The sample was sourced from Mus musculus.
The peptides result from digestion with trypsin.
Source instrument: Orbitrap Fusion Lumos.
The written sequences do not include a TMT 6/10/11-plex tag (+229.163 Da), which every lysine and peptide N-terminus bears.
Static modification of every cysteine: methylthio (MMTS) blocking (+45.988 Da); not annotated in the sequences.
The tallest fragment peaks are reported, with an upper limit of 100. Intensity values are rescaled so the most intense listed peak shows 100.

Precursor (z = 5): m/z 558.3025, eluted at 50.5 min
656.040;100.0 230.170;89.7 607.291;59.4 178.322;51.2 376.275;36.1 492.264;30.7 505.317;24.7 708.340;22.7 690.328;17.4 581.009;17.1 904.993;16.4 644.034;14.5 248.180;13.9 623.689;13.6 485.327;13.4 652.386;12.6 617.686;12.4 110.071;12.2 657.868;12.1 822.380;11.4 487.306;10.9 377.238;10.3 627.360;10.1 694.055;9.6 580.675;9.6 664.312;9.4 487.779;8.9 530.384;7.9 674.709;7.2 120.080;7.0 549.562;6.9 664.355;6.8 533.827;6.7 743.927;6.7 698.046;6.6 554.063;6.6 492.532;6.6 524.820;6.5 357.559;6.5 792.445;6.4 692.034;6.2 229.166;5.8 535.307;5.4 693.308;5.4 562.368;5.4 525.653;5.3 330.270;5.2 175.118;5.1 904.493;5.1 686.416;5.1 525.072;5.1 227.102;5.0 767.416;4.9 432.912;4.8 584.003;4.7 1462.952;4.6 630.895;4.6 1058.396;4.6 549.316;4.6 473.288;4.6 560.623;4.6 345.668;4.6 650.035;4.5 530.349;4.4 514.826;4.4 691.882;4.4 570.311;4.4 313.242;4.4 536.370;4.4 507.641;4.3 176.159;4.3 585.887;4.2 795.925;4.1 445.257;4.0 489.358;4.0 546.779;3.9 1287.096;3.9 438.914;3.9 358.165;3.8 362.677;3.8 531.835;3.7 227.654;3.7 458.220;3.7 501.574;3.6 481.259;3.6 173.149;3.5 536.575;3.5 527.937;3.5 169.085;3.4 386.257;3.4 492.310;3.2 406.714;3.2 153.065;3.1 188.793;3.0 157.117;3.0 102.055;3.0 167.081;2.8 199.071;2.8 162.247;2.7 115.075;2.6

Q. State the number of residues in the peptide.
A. The peptide is 15 residues long.

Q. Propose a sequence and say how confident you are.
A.
- FDDTNPEKEKEDFEK | 0.99

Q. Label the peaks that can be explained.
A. 102.06 imm(E), 120.08 imm(F), 230.17 tag ion, 376.28 y1, 377.24 b1, 487.31 y2-H2O, 492.26 b2, 505.32 y2, 580.68 y8^3+, 581.01 y8^3+ M+1, 607.29 b3, 623.69 y9^3+, 627.36 y6^2+, 652.39 y3, 656.04 y10^3+, 690.33 b4-H2O, 691.88 y7^2+, 694.06 y11^3+, 708.34 b4, 767.42 y4, 822.38 b5

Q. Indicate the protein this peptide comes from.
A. Bifunctional glutamate/proline--tRNA ligase (Eprs1, Q8CGC7), residues 236 to 250.

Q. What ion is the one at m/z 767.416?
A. The peak at m/z 767.416 is assigned to y4, which represents the last 4 residues (DFEK), charge 1+.

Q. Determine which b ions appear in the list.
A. b1, b2, b3, b4 and b5.